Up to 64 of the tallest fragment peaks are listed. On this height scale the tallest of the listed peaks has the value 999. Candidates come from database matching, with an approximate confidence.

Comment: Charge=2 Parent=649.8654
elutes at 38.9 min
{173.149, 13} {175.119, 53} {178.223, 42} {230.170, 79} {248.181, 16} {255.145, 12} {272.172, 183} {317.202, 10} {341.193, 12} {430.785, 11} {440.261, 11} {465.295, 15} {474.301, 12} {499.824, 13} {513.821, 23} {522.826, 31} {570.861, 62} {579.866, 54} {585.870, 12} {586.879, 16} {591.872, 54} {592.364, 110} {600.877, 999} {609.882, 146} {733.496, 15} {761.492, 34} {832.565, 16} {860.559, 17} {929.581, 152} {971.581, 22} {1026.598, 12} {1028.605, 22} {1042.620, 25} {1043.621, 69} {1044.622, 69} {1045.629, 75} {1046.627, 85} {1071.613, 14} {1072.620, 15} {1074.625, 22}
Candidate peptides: {"[TMT6plex]-SSK[TMT6plex]VS[Phospho]PR": "99%"}
Monoisotopic mass: 1297.7161 Da
Mass error: +0.1 ppm
Share of listed intensity explained: 62%
Cleavages seen: 5 of 6
Source protein: Nucleolar protein 8 (Nol8, Q3UHX0)
Neutral mass: 1297.716 Da
Order taken from the database: S2-K3
Ions assigned: 175.119 -> y1, 230.170 -> tag ion, 255.145 -> y2-NH3, 272.172 -> y2, 317.202 -> b1, 341.193 -> y3-H3PO4, 430.785 -> b4++, 440.261 -> y4-H3PO4, 465.295 -> b5-H3PO4++, 513.821 -> b6-H3PO4++, 600.877 -> precursor-H3PO4++, 733.496 -> a3, 761.492 -> b3, 832.565 -> a4, 860.559 -> b4, 929.581 -> b5-H3PO4

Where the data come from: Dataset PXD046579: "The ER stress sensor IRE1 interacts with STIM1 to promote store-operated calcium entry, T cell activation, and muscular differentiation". The sample was sourced from Mus musculus. Conditions of this sample: strain: mouse embryonic fibroblasts; material: cells; medium: 25 mM glucose medium; extract: Fe-NTA phosphopeptide enrichment; mixed genotypes: IRE1 knockout and IRE1 knockout with IRE1-HA re-expression. The protease used was trypsin. The mass spectrometer used was Orbitrap Fusion Lumos, with HCD as the fragmentation method.